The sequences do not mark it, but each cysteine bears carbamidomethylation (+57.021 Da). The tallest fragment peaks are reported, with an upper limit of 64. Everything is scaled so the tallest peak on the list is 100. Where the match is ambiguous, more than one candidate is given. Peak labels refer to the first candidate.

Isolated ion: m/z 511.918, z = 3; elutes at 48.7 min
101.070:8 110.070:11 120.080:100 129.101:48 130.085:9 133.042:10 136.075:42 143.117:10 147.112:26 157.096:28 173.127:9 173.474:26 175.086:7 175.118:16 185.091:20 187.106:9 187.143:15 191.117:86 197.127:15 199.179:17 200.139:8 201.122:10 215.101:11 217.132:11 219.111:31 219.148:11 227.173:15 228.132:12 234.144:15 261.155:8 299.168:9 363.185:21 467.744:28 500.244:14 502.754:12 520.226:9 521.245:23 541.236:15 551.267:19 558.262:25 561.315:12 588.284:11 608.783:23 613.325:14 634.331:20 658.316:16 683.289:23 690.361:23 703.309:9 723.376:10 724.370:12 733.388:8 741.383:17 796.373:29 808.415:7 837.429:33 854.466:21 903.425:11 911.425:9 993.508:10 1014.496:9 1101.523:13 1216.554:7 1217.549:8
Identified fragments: 147.112 [y(1)], 363.185 [y(3)], 500.244 [y(4)], 613.325 [y(5)], 741.383 [y(6)], 854.466 [y(7)], 1014.496 [y(8)], 1101.523 [y(9)], 551.267 [y(9)++], 1216.554 [y(10)], 608.783 [y(10)++], 658.316 [y(11)++], 219.111 [b(2)], 129.101 [y(1)-H2O], 130.085 [y(1)-NH3], 723.376 [y(6)-H2O], 191.117 [a(2)], 101.070 [imm Q], 110.070 [imm H], 120.080 [imm F], 133.042 [imm C(cam)], 1217.549 [y(10) 13C]
Shortlist: {"AFVDSCLQLHSEK": 0.99}
Calculated monoisotopic mass: 1532.7293 Da; Share of listed intensity explained: 44%; Bonds covered: 10 of 12; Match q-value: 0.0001; From protein: Long-chain specific acyl-CoA dehydrogenase, mitochondrial (H4Q32_014354, A0ABQ8LTJ3); Location: 335-347; Species: Labeo rohita

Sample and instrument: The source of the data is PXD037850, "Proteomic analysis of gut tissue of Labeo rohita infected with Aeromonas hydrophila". The sample was taken from Labeo rohita. Proteomic comparison of intestine tissue of Labeo rohita (rohu) infected with Aeromonas hydrophila versus PBS-injected controls, sampled 48 hours after challenge. Label-free discovery proteomics on four pooled samples per group, with targeted SRM validation. Sample details: material: intestine tissue; treatment: vehicle (PBS injection); time: 48 hours post infection. Digest: trypsin. Fragmentation by HCD; spectra measured on Orbitrap Fusion.